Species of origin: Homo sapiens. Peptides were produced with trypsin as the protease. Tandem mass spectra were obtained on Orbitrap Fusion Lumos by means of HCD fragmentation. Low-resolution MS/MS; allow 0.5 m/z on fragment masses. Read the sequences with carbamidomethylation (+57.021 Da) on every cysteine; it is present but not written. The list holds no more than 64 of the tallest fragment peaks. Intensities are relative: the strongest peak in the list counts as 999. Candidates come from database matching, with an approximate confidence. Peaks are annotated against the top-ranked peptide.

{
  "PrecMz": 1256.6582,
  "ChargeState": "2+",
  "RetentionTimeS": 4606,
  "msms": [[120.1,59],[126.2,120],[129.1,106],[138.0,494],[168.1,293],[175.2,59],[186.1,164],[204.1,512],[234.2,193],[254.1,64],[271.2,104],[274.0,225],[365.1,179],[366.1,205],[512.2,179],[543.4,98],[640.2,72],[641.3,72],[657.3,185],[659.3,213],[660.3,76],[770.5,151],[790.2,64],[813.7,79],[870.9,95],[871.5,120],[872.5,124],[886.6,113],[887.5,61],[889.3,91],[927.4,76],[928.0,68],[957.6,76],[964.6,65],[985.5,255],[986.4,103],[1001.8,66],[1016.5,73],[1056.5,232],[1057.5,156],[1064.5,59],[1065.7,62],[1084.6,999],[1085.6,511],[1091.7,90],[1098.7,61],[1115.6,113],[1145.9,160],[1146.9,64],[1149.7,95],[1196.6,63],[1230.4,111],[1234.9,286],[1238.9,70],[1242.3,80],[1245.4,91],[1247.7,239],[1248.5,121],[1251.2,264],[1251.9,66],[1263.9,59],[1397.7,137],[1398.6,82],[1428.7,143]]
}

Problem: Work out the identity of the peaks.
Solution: y2 at 234.2 | y3 at 365.1 | y4 at 512.2 | y5 at 659.3 | y7 at 886.6 | y9 at 1115.6 | y10 at 1230.4 | y12 at 1428.7 | b2 at 271.2 | b7 at 872.5 | b8 at 985.5 | b9 at 1084.6 | b12 at 1397.7 | y1-H2O at 129.1 | y9-NH3 at 1098.7 | y11-H2O²⁺ at 657.3 | b2-NH3 at 254.1 | a8 at 957.6 | parent-H2O²⁺ at 1247.7 | immonium F at 120.1 | y5 iso1 at 660.3 | y7 iso1 at 887.5 | b8 iso1 at 986.4 | b9 iso1 at 1085.6 | b12 iso1 at 1398.6

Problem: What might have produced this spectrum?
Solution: NRPFLMIIVPTDTQNIFFMSK
Certainty: 99%